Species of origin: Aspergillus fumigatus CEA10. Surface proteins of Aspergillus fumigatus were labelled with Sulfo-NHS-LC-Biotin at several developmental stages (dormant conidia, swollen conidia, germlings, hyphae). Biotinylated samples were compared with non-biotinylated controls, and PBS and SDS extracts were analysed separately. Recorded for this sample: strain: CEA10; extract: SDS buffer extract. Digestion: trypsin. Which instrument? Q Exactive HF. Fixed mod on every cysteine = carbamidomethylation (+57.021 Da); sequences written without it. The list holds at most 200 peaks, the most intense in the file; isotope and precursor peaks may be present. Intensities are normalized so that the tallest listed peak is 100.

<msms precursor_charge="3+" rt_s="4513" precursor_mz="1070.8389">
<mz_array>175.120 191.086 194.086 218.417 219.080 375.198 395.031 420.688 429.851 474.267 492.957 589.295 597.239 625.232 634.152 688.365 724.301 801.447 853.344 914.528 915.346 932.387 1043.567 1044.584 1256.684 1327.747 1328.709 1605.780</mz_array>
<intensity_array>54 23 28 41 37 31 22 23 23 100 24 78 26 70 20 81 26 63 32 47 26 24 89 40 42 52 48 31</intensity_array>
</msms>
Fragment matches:
- y1 +R, 175.120
- y3 +AE, 375.198
- y4 +V, 474.267
- y5 +D, 589.295
- y6 +V, 688.365
- y7 +I, 801.447
- y8 +L, 914.528
- y9 +E, 1043.567
- y11 +NV, 1256.684
- y12 +A, 1327.747
- b2 +M[Oxidation]A, 219.080
- b5 +DQY, 625.232
- b6 +V, 724.301
- b7 +E, 853.344
- a2, 191.086
Candidates:
#1 M[Oxidation]ADQYVEVPGGTNNNNYANVELIVDVAER [very high, 99%]
Mods: oxidation on M1; Molecular formula: C136H212N38O50S; Theoretical neutral mass: 3209.4935 Da; Mass error: +0.4 ppm; Intensity explained: 69%; From protein: Acetyl-CoA carboxylase (CUT6, A0A9P8NP38); Protein positions: 106-134; Protein's organism: Aspergillus fumigatus; Precursor neutral mass: 3209.495 Da; Residues whose order the peaks leave open: M1-A2, D3-Y5, V8-Y17, N19-V20, A27-E28